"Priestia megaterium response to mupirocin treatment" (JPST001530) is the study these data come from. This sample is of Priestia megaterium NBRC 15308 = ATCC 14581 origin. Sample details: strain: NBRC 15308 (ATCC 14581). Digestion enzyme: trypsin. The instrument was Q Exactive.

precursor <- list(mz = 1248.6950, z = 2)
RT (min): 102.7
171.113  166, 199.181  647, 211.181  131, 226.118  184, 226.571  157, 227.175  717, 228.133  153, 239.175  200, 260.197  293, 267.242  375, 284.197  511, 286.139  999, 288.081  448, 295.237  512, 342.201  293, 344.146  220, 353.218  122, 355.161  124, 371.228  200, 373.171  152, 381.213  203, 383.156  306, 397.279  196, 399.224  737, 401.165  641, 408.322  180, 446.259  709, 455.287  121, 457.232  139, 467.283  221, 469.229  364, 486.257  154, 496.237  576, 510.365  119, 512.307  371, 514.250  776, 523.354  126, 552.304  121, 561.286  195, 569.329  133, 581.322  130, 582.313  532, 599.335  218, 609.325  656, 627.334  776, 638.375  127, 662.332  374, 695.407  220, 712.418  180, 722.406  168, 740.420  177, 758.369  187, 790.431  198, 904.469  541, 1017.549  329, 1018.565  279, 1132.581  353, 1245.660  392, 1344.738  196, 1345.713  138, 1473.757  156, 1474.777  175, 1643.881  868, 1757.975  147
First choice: ILLDDGLIGLEVLDINKTDGEIK
Assignment confidence: 99%
Formula: C111H190N26O38; Precursor mass error: +0.8 ppm; Matched intensity: 62%; Backbone bonds with an ion: 16 of 22; Species: Priestia megaterium; Order taken from the database: L3-D4, D5-G6, G9-L10, G20-E21, I22-K23
Interpreted peaks: y2+ (260.197) | y4+ (446.259) | y5+ (561.286) | y6+ (662.332) | y7+ (790.431) | y8+ (904.469) | y9+ (1017.549) | y10+ (1132.581) | y11+ (1245.660) | y12+ (1344.738) | y13+ (1473.757) | y15+ (1643.881) | b2+ (227.175) | b4+ (455.287) | b6+ (627.334) | b7+ (740.420) | y3-H2O+ (371.228) | b5-H2O+ (552.304) | b6-H2O+ (609.325) | b7-H2O+ (722.406) | a2+ (199.181) | a6+ (599.335) | a7+ (712.418) | int. GLI (284.197) | int. DGL (286.139) | int. DDG (288.081) | int. LLD (342.201) | int. LDD (344.146) | int. LIGL (397.279) | int. DGLI (399.224) | int. LDDG (401.165)